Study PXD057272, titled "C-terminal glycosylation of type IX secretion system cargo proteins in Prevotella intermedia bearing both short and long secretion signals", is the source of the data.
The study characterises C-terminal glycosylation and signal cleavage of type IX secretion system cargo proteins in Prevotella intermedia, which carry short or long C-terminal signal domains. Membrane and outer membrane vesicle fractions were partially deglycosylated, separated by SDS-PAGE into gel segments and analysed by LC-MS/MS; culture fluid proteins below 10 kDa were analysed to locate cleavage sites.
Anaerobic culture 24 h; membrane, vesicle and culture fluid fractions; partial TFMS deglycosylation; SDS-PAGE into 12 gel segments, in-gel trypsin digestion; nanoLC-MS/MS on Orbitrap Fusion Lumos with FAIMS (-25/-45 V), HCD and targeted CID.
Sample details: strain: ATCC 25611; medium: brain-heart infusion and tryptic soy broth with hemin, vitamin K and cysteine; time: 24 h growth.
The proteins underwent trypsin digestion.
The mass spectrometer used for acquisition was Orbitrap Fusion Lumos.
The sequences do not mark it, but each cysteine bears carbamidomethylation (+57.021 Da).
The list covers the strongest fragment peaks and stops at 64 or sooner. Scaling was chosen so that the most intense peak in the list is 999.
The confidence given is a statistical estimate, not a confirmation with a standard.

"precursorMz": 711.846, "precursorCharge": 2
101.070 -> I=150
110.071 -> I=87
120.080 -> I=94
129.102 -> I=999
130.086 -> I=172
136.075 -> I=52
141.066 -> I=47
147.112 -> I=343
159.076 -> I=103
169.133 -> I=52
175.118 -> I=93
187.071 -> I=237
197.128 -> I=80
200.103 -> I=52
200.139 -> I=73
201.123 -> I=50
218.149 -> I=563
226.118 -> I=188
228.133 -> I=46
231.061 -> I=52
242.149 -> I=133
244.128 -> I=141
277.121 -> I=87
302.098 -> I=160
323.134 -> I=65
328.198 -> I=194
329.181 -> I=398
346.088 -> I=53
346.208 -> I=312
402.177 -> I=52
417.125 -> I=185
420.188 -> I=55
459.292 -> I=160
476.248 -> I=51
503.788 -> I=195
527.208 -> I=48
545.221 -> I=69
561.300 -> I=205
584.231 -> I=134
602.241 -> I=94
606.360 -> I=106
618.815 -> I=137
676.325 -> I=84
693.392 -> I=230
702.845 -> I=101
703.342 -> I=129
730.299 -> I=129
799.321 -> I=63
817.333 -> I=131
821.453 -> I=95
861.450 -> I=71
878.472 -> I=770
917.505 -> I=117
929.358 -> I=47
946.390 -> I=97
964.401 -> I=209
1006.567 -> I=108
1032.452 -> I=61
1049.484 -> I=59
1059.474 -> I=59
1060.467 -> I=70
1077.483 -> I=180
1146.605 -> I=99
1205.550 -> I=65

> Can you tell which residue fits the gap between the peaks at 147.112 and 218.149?
The two peaks differ by 71.037; this matches alanine (A), residue mass 71.037.

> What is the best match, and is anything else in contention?
ADDDKGQSFIQAK
Estimated probability: 0.99
Runners-up: none in contention

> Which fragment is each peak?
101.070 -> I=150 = immonium Q
110.071 -> I=87 = n/a
120.080 -> I=94 = immonium F
129.102 -> I=999 = y1-H2O
130.086 -> I=172 = y1-NH3
136.075 -> I=52 = n/a
141.066 -> I=47 = n/a
147.112 -> I=343 = y1
159.076 -> I=103 = a2
169.133 -> I=52 = n/a
175.118 -> I=93 = n/a
187.071 -> I=237 = b2
197.128 -> I=80 = n/a
200.103 -> I=52 = internal QA
200.139 -> I=73 = y2-H2O
201.123 -> I=50 = y2-NH3
218.149 -> I=563 = y2
226.118 -> I=188 = n/a
228.133 -> I=46 = n/a
231.061 -> I=52 = internal DD
242.149 -> I=133 = internal IQ
244.128 -> I=141 = internal DK
277.121 -> I=87 = n/a
302.098 -> I=160 = b3
323.134 -> I=65 = n/a
328.198 -> I=194 = y3-H2O
329.181 -> I=398 = y3-NH3
346.088 -> I=53 = internal DDD
346.208 -> I=312 = y3
402.177 -> I=52 = n/a
417.125 -> I=185 = b4
420.188 -> I=55 = internal GQSF
459.292 -> I=160 = y4
476.248 -> I=51 = internal QSFI
503.788 -> I=195 = y9^2
527.208 -> I=48 = b5-H2O
545.221 -> I=69 = b5
561.300 -> I=205 = y10^2
584.231 -> I=134 = b6-H2O
602.241 -> I=94 = b6
606.360 -> I=106 = y5
618.815 -> I=137 = y11^2
676.325 -> I=84 = y12^2
693.392 -> I=230 = y6
702.845 -> I=101 = precursor-H2O^2
703.342 -> I=129 = precursor-H2O^2 M+1
730.299 -> I=129 = b7
799.321 -> I=63 = b8-H2O
817.333 -> I=131 = b8
821.453 -> I=95 = y7
861.450 -> I=71 = y8-NH3
878.472 -> I=770 = y8
917.505 -> I=117 = n/a
929.358 -> I=47 = n/a
946.390 -> I=97 = b9-H2O
964.401 -> I=209 = b9
1006.567 -> I=108 = y9
1032.452 -> I=61 = n/a
1049.484 -> I=59 = a10
1059.474 -> I=59 = b10-H2O
1060.467 -> I=70 = b10-NH3
1077.483 -> I=180 = b10
1146.605 -> I=99 = n/a
1205.550 -> I=65 = b11

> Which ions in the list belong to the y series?
y1, y2, y3, y4, y5, y6, y7, y8, y9, y10, y11 and y12.

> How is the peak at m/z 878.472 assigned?
m/z 878.472 is labelled y8, which refers to the last 8 residues (GQSFIQAK), charge 1+.

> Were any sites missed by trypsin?
Count: 1. Location: after K5.

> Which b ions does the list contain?
b2, b3, b4, b5, b6, b7, b8, b9, b10 and b11.